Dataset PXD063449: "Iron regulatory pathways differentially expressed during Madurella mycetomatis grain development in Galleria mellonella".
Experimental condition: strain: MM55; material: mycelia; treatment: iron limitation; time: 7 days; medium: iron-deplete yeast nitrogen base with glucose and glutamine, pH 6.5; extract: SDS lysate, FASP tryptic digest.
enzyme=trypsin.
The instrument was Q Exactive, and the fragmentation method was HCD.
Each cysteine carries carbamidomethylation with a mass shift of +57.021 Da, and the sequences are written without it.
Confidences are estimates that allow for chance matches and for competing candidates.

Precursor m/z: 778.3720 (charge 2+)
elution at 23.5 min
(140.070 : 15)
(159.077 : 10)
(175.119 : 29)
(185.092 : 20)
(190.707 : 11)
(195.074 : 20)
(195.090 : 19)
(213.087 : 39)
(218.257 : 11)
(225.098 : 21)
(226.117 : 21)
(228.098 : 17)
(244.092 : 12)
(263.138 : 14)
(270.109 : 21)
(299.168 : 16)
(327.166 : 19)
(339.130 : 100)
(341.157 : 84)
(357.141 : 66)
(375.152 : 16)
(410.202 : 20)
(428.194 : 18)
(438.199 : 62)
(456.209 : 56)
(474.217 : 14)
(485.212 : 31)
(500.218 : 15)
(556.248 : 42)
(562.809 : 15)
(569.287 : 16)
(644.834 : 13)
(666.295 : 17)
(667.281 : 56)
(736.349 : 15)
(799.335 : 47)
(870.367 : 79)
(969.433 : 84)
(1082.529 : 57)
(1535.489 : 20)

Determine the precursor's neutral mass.
By the relation M = (m/z − 1.00728) × 2, M is 1554.729 Da.

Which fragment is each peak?
341.157 y3 +HGQ | 428.194 y4 +S | 485.212 y5 +G | 556.248 y6 +A | 799.335 y8 +DQ | 870.367 y9 +A | 969.433 y10 +V | 1082.529 y11 +I | 375.152 b4 | 474.217 b5 +V | 666.295 y7-H2O | 667.281 y7-NH3 | 213.087 b2-H2O | 270.109 b3-H2O | 357.141 b4-H2O | 456.209 b5-H2O | 569.287 b6-H2O | 159.077 int. TG | 195.090 int. HG | 225.098 int. SH | 244.092 int. DQ

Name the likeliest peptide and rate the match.
* ETGSVIVADQAGSHGQ | 99%

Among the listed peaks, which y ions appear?
y3, y4, y5, y6, y8, y9, y10 and y11.

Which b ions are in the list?
b4 and b5.